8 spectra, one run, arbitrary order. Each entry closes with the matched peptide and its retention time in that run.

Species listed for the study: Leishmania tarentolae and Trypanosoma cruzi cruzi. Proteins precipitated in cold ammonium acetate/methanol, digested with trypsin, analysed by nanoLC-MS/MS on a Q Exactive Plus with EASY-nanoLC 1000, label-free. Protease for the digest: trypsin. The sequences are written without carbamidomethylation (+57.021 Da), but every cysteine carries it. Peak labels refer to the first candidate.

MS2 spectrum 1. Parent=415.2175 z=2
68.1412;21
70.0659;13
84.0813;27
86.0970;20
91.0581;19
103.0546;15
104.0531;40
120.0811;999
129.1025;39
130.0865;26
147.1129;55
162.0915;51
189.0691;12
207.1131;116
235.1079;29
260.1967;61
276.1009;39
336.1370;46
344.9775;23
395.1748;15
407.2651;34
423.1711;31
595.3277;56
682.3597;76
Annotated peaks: y1 = 147.1129, y2 = 260.1967, y3 = 407.2651, y5 = 595.3277, y6 = 682.3597, b2 = 235.1079, b4 = 423.1711, y1-H2O = 129.1025, y1-NH3 = 130.0865, a2 = 207.1131, a4 = 395.1748, internal GM = 189.0691, internal SGM = 276.1009, internal GMF = 336.1370, imm K-NH3 = 84.0813, imm L/I = 86.0970, imm M = 104.0531, imm F = 120.0811
Rank 1: FSGMFLK
Confidence: 99%
Other candidates: -
tR = 92.9 min

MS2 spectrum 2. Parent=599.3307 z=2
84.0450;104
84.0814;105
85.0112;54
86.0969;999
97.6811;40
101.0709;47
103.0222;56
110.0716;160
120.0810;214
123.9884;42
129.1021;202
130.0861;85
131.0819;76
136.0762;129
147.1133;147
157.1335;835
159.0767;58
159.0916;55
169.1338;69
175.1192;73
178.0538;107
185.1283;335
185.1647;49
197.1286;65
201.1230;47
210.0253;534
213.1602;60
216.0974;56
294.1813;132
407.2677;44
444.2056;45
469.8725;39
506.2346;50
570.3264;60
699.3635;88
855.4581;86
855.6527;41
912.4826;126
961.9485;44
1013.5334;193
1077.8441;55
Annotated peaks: y1 = 147.1133, y2 = 294.1813, y3 = 407.2677, y4 = 570.3264, y5 = 699.3635, y7 = 855.4581, y8 = 912.4826, y9 = 1013.5334, b2 = 185.1283, y1-H2O = 129.1021, y1-NH3 = 130.0861, a2 = 157.1335, internal TG-CO = 131.0819, internal TG = 159.0767, internal TGG = 216.0974, imm E-H2O = 84.0450, imm K-NH3 = 84.0814, imm L/I = 86.0969, imm F = 120.0810, imm Y = 136.0762
Rank 1: ALTGGVEYLFK
Confidence: 99%
Other candidates: -
tR = 118.2 min

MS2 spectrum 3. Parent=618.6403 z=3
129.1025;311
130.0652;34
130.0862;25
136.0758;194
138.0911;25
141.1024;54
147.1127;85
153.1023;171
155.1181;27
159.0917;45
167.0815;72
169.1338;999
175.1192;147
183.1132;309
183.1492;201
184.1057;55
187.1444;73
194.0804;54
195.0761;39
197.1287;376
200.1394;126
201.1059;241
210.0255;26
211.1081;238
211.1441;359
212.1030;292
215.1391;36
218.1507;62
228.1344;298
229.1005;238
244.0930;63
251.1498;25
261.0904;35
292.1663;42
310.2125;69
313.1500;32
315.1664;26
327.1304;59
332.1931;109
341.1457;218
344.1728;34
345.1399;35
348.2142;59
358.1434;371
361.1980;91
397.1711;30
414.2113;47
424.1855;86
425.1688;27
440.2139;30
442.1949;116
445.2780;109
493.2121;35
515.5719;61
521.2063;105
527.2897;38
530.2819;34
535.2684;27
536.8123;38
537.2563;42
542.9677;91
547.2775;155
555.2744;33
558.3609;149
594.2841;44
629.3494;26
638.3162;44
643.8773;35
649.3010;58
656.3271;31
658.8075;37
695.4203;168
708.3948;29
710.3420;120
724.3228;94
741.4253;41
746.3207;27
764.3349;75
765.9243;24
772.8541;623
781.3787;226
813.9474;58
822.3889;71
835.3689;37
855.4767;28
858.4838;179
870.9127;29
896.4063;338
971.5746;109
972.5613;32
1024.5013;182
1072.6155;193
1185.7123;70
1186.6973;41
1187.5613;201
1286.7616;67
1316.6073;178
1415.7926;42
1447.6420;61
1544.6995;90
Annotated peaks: y1 = 175.1192, y2 = 361.1980, y3 = 547.2775, y4 = 710.3420, y5 = 781.3787, y6 = 896.4063, y7 = 1024.5013, y8 = 1187.5613, y8++ = 594.2841, y9 = 1316.6073, y9++ = 658.8075, y10 = 1447.6420, y10++ = 724.3228, y11 = 1544.6995, y11++ = 772.8541, y11+++ = 515.5719, y12++ = 822.3889, y13++ = 870.9127, b2 = 211.1441, b3 = 310.2125, y2-NH3 = 344.1728, y11-NH3++ = 764.3349, a2 = 183.1492, internal KDA = 315.1664, internal PME = 358.1434, internal PMEY = 521.2063, internal PMEYK = 649.3010, imm Y = 136.0758, imm W = 159.0917
Rank 1: IPVPMEYKDAYWWR
Confidence: 99%
Other candidates: -
Looks chimeric with: LNPNETITLYHLLNAK [z=3] - y1 = 147.1127, y2 = 218.1507, b2 = 228.1344, y3 = 332.1931, y4 = 445.2780, y5 = 558.3609, y6 = 695.4203, y7 = 858.4838, y9 = 1072.6155, y12 = 1415.7926
tR = 129.8 min

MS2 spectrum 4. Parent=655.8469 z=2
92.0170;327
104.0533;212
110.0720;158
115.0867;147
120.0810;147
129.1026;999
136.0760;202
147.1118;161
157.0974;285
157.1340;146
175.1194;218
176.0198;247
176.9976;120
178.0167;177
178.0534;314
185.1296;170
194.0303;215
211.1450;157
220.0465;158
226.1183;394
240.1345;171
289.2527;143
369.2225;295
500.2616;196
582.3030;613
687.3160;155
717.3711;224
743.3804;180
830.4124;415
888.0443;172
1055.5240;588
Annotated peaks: y1 = 175.1194, y3 = 369.2225, y4 = 500.2616, y7 = 743.3804, y8 = 830.4124, y10 = 1055.5240, b2 = 157.0974, a2 = 129.1026, internal PQ = 226.1183, imm M = 104.0533
Rank 1: GVVPQSTAAMPPR
Confidence: 99%
Other candidates: -
tR = 67.0 min

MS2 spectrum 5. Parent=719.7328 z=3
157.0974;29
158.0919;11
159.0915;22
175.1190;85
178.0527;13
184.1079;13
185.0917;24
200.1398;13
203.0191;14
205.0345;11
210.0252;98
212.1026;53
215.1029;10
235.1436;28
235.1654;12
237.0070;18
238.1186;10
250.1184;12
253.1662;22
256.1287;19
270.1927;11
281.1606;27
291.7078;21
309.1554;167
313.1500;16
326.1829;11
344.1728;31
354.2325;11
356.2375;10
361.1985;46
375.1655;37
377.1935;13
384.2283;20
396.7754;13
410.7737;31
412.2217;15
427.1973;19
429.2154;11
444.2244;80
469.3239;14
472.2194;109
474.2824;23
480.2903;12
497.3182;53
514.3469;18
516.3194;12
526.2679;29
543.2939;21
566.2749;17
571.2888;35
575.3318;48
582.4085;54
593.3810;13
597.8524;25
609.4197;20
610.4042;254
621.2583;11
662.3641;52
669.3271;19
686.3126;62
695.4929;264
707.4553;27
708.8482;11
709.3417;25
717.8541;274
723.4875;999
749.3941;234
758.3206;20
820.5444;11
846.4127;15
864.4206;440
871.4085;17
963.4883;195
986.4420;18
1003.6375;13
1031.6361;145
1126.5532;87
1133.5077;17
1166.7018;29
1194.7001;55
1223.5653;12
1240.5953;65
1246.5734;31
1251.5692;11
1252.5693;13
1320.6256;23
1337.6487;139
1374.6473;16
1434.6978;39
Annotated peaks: y1 = 175.1190, y2 = 361.1985, y3 = 474.2824, y4 = 575.3318, y5 = 662.3641, y6 = 749.3941, y7 = 864.4206, y8 = 963.4883, y9 = 1126.5532, y10 = 1240.5953, y11 = 1337.6487, y11++ = 669.3271, y12 = 1434.6978, y12++ = 717.8541, b2 = 270.1927, b4 = 497.3182, b5 = 610.4042, b6 = 723.4875, b7 = 820.5444, b7++ = 410.7737, b9 = 1031.6361, b9++ = 516.3194, b10 = 1194.7001, b10++ = 597.8524, y1-NH3 = 158.0919, y2-NH3 = 344.1728, y7-H2O = 846.4127, y10-NH3 = 1223.5653, y11-NH3 = 1320.6256, y12-H2O++ = 708.8482, y12-NH3++ = 709.3417, b2-NH3 = 253.1662, b3-NH3++ = 184.1079, b4-NH3 = 480.2903, b5-NH3 = 593.3810, a3 = 356.2375, a4 = 469.3239, a5 = 582.4085, a6 = 695.4929, a9 = 1003.6375, a10 = 1166.7018, internal PN = 212.1026, internal VD = 215.1029, internal PPN = 309.1554, internal PNY = 375.1655, internal PPNY = 472.2194, internal PPNYV = 571.2888, internal PPNYVD = 686.3126, imm W = 159.0915
Rank 1: IRNLLLPPNYVDSSTLWR
Confidence: 99%
Other candidates: -
tR = 132.7 min

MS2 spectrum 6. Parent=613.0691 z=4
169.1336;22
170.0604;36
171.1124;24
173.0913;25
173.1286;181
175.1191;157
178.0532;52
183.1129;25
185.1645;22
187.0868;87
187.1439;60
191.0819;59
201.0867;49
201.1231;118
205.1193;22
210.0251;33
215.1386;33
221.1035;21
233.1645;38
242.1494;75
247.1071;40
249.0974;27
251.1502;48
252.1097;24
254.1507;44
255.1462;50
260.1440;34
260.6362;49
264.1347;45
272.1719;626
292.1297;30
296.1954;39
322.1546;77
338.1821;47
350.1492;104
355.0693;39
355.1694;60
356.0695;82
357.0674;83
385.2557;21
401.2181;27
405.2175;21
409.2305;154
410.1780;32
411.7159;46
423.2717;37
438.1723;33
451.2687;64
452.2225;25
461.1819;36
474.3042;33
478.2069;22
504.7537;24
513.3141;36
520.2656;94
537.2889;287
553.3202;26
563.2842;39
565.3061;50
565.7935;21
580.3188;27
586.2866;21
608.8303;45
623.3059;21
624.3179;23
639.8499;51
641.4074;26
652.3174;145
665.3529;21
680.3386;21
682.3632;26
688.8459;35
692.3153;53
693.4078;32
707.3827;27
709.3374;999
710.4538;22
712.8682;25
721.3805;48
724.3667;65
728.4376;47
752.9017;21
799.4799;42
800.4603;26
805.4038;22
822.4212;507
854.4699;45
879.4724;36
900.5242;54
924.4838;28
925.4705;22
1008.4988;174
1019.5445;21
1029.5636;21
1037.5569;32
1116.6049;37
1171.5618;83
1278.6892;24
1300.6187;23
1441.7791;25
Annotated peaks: y1 = 175.1191, y2 = 272.1719, y3 = 409.2305, y3++ = 205.1193, y4 = 537.2889, y5 = 652.3174, y6 = 709.3374, y6++ = 355.1694, y7 = 822.4212, y7++ = 411.7159, y8 = 1008.4988, y8++ = 504.7537, y9 = 1171.5618, y9++ = 586.2866, b2 = 201.1231, b4 = 451.2687, b5 = 565.3061, b6 = 693.4078, b7 = 879.4724, b9 = 1037.5569, b11 = 1278.6892, b11++ = 639.8499, b12++ = 721.3805, y2-NH3 = 255.1462, y4-NH3 = 520.2656, y4-NH3++ = 260.6362, y6-NH3 = 692.3153, y7-NH3 = 805.4038, b2-H2O = 183.1129, b3-H2O = 296.1954, b9-H2O = 1019.5445, b12-NH3++ = 712.8682, a2 = 173.1286, a4 = 423.2717, internal LG = 171.1124, internal TL-CO = 187.1439, internal TL = 215.1386, internal LQ = 242.1494, internal LH = 251.1502, internal HN = 252.1097, internal QY-CO = 264.1347, internal QY = 292.1297, internal YW-CO = 322.1546, internal SLH = 338.1821, internal YW = 350.1492, internal GDQH = 438.1723, internal SLHN = 452.2225, internal QYW = 478.2069
Rank 1: ISLHNKWGTLQYWLGDQHPR
Confidence: 99%
Other candidates: -
tR = 130.2 min

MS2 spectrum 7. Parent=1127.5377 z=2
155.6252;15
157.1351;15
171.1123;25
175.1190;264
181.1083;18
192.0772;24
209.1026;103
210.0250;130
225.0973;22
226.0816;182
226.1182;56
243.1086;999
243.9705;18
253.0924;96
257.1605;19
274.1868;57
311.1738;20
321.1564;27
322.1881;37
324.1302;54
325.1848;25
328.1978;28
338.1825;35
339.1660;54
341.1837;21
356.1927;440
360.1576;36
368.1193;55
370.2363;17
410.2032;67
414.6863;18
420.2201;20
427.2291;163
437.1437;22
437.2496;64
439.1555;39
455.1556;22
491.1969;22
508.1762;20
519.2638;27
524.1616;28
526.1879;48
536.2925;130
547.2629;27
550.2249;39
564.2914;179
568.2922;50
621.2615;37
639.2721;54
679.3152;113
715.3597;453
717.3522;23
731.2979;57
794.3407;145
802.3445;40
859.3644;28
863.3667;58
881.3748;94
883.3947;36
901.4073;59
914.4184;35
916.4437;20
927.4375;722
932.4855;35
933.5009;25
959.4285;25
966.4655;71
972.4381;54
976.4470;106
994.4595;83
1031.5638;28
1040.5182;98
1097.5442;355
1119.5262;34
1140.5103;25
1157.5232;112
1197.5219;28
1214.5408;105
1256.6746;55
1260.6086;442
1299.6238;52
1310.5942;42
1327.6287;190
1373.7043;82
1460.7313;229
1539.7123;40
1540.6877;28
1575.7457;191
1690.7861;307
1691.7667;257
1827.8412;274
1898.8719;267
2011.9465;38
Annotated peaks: y1 = 175.1190, y2 = 274.1868, y3 = 437.2496, y4 = 568.2922, y5 = 715.3597, y7 = 927.4375, y8 = 1040.5182, y9 = 1097.5442, y10 = 1260.6086, y11 = 1373.7043, y12 = 1460.7313, y13 = 1575.7457, y14 = 1690.7861, y15 = 1827.8412, y15++ = 914.4184, y16 = 1898.8719, y17 = 2011.9465, b2 = 243.1086, b3 = 356.1927, b4 = 427.2291, b5 = 564.2914, b6 = 679.3152, b7 = 794.3407, b8 = 881.3748, b9 = 994.4595, b10 = 1157.5232, b11 = 1214.5408, b12 = 1327.6287, b14 = 1539.7123, y2-NH3 = 257.1605, y3-NH3 = 420.2201, b2-H2O = 225.0973, b2-NH3 = 226.0816, b3-H2O = 338.1825, b3-NH3 = 339.1660, b4-NH3 = 410.2032, b5-NH3 = 547.2629, b8-H2O = 863.3667, b9-H2O = 976.4470, b11-NH3 = 1197.5219, b12-NH3 = 1310.5942, a3 = 328.1978, a5 = 536.2925, a9 = 966.4655, a12 = 1299.6238, internal GL = 171.1123, internal AH-CO = 181.1083, internal AH = 209.1026, internal HD = 253.0924, internal IAH = 322.1881, internal AHD = 324.1302, internal PDF = 360.1576, internal HDD = 368.1193, internal AHDD = 439.1555, internal HDDS = 455.1556, internal PDFM = 491.1969
Rank 1: NQIAHDDSIYGLPDFMYVR
Confidence: 99%
Other candidates: -
tR = 132.8 min

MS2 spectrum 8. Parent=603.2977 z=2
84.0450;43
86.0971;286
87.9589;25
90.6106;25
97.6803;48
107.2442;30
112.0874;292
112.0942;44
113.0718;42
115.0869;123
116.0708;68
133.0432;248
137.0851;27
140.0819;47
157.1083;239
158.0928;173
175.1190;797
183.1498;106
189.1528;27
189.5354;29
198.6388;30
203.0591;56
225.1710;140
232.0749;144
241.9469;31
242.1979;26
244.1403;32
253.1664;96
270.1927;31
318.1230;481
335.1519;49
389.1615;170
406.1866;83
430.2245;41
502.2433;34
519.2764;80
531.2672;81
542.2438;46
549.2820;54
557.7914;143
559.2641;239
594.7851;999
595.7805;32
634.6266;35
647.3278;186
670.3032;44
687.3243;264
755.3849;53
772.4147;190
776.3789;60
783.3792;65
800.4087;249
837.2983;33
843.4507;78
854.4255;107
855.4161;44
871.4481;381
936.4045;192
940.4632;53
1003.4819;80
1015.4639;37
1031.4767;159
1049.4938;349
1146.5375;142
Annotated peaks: y1 = 175.1190, y2 = 335.1519, y3 = 406.1866, y4 = 519.2764, y5 = 647.3278, y6 = 776.3789, y7 = 936.4045, y8 = 1049.4938, b2 = 270.1927, b3 = 430.2245, b4 = 559.2641, b5 = 687.3243, b6 = 800.4087, b7 = 871.4481, b8 = 1031.4767, y1-H2O = 157.1083, y1-NH3 = 158.0928, y2-NH3 = 318.1230, y3-NH3 = 389.1615, y4-NH3 = 502.2433, b2-NH3 = 253.1664, b4-NH3 = 542.2438, b5-NH3 = 670.3032, b6-NH3 = 783.3792, b7-NH3 = 854.4255, a2 = 242.1979, a4 = 531.2672, a6 = 772.4147, a7 = 843.4507, a8 = 1003.4819, precursor-NH3++ = 594.7851, internal AC = 232.0749, imm E-H2O = 84.0450, imm L/I = 86.0971, imm R-NH3 = 112.0874, imm C(cam) = 133.0432
Rank 1: RLCEQIACR
Confidence: 99%
Other candidates: -
tR = 42.4 min